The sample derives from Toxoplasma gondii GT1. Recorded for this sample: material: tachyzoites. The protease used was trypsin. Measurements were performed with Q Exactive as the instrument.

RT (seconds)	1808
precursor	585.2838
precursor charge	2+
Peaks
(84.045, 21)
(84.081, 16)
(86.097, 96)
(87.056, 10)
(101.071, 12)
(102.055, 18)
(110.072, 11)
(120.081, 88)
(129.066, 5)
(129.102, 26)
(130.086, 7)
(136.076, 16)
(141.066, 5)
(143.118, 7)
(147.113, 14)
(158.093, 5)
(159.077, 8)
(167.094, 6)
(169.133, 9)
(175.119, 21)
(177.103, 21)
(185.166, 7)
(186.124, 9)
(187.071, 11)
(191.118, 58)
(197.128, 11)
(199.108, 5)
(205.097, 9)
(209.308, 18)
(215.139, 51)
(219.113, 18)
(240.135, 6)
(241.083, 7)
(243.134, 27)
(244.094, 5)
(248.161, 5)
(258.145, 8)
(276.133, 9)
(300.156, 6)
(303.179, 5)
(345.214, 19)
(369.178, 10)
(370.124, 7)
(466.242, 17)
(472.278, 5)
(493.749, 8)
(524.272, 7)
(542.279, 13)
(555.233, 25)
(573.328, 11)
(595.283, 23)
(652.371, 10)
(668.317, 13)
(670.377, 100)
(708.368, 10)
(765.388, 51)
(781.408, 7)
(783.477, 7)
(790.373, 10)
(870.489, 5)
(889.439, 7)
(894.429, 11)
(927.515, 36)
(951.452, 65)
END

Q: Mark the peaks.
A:
- E-H2O immonium, 84.045
- L/I immonium, 86.097
- Q immonium, 101.071
- E immonium, 102.055
- F immonium, 120.081
- Y immonium, 136.076
- y1-NH3+, 158.093
- int. GE-CO, 159.077
- y1+, 175.119
- int. FG-CO, 177.103
- int. GE, 187.071
- a2+, 191.118
- int. FG, 205.097
- b2+, 219.113
- int. GEG, 244.094
- b3+, 276.133
- y2+, 303.179
- y3+, 466.242
- y4+, 595.283
- y5+, 708.368
- y6+, 765.388
- y7+, 894.429
- y8+, 951.452

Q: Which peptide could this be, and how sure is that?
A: AFGEGLEYQR (confidence 0.99)
Likely interfering peptide: LEGSLPPSLEK [z=2] - y1+ 147.113, b2+ 243.134, b3+ 300.156, y5+ 573.328, y6+ 670.377, b8+ 781.408, y8+ 870.489, y9+ 927.515